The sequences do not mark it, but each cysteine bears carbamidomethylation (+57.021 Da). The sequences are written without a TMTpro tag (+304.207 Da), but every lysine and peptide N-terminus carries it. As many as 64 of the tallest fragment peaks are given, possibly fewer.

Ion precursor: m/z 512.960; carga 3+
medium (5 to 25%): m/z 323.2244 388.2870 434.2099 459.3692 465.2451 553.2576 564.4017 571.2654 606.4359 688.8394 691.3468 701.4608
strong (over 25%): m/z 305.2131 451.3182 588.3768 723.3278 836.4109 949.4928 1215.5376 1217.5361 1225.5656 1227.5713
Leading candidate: CEEILHK, probability 98%
Share of listed intensity explained: 52%
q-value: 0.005
Protein: Tyrosine-protein kinase BAZ1B (BAZ1B, Q9UIG0)
Residues: 1348-1354
Organism: Homo sapiens
What each peak is: 723.3278 [b3+], 451.3182 [y1+], 588.3768 [y2+], 836.4109 [b4+], 949.4928 [b5+], 305.2131 [whole tag], 465.2451 [b1+], 701.4608 [y3+]

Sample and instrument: The sample under study is from Homo sapiens. Recorded for this sample: run type: fraction series; extract: whole proteome (no phospho-enrichment); tmt channels: vehicle (DMSO) or ALK inhibitor (AL1), monoculture or coculture with fibroblasts, 4 replicates each; fraction: 12. The peptides result from digestion with trypsin. The mass spectrometer used for acquisition was Q Exactive.